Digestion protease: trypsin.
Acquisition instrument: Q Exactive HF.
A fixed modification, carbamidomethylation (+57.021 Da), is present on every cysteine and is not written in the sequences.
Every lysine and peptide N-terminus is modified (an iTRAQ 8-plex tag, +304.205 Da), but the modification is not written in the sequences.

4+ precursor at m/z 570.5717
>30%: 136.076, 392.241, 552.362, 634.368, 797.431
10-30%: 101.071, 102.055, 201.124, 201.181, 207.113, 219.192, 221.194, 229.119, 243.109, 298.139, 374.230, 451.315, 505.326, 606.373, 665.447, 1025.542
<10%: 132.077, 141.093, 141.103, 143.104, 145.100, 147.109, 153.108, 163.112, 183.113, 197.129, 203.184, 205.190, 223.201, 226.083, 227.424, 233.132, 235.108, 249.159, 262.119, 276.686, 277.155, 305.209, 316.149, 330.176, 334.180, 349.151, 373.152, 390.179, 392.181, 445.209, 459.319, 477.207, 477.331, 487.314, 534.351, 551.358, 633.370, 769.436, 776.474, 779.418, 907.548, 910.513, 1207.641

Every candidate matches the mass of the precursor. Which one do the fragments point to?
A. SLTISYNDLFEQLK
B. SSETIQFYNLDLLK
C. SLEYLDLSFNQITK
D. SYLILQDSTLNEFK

Select C (SLEYLDLSFNQITK). Ion matches (b and y): 4 for A, 2 for B, 11 for C and 2 for D.

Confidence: high, 99%
Peak assignments: y1 (451.32), y2 (552.36), y2^2+ (276.69), y3 (665.45), y5 (907.55), b1 (392.24), b2 (505.33), b3 (634.37), b4 (797.43), b5 (910.51), b6 (1025.54), y2-H2O (534.35), y4-NH3 (776.47), b2-H2O (487.31), b4-H2O (779.42), b8-H2O (1207.64), a2 (477.33), a3 (606.37), a4 (769.44), internal LS-H2O (183.11), internal LS (201.12), internal SF-CO (207.11), internal LD (229.12), internal SF (235.11), internal NQ (243.11), internal YL-CO (249.16), internal FN (262.12), internal YL (277.16), internal DLS-H2O (298.14), internal DLS (316.15), internal SFN (349.15), internal YLD (392.18), internal SFNQ (477.21), Q immonium (101.07), E immonium (102.06), Y immonium (136.08), whole tag (305.21)